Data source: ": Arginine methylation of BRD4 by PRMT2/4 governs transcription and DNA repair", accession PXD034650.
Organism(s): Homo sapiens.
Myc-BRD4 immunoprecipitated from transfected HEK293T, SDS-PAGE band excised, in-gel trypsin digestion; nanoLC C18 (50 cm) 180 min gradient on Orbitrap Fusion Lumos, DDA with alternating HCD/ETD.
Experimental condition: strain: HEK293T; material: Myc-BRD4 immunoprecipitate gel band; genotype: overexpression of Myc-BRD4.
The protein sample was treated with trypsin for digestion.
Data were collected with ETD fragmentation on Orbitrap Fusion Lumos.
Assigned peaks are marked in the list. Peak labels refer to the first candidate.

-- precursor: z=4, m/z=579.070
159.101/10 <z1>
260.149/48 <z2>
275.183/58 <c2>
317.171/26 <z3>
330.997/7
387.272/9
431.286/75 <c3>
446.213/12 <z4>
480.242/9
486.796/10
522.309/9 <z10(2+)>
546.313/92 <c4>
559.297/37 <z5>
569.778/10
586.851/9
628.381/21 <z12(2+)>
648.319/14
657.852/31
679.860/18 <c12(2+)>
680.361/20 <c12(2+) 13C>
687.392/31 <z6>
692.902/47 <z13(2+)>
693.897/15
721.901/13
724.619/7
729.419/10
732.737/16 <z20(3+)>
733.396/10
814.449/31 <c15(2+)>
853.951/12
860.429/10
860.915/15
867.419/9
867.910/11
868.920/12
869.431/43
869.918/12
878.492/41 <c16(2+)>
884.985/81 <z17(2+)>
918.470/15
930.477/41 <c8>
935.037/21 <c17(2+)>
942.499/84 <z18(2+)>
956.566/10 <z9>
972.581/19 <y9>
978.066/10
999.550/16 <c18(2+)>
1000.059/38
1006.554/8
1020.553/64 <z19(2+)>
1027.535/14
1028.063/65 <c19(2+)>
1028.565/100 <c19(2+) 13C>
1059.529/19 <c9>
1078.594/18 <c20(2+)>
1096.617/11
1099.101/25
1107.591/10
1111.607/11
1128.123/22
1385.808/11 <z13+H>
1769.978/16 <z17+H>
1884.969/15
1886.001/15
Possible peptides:
- TRRDEPTGEVLSLVGKLEGTR (99%)
Modifications: none; Calculated monoisotopic mass: 2312.2448 Da; Bonds covered: 14 of 20; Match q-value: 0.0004; Source protein: U5 small nuclear ribonucleoprotein 200 kDa helicase (SNRNP200, O75643); Protein's organism: Homo sapiens; Order not shown by the fragments: E5-G8, V10-L11, L13-G15